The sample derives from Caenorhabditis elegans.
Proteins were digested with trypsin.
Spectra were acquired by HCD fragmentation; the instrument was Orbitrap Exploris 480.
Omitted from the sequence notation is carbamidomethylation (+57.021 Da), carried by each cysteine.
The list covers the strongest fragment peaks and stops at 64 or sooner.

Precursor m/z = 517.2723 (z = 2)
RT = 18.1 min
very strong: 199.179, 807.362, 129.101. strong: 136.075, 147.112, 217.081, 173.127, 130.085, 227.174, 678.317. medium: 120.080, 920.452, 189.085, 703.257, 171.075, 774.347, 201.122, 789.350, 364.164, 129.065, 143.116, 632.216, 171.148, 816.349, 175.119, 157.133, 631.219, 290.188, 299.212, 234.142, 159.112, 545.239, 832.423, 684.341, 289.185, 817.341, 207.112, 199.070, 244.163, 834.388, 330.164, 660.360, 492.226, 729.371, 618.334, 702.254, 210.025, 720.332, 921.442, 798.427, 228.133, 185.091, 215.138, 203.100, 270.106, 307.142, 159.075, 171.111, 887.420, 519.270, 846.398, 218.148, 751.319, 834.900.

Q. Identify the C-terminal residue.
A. It is lysine (K).

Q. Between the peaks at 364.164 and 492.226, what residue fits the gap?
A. The gap is 128.062, which matches glutamine (Q), residue mass 128.059.

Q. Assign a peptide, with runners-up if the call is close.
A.
1) LIESVQGCK | 0.99

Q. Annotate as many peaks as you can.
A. {"y1 +K": 147.112, "y2 +C": 307.142, "y3 +G": 364.164, "y4 +Q": 492.226, "y6 +SV": 678.317, "y7 +E": 807.362, "y8 +I": 920.452, "b2 +LI": 227.174, "b8": 887.420, "y1-H2O": 129.101, "y1-NH3": 130.085, "y7-H2O": 789.350, "a2": 199.179, "IES internal": 330.164}

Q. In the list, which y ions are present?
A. y1, y2, y3, y4, y6, y7 and y8.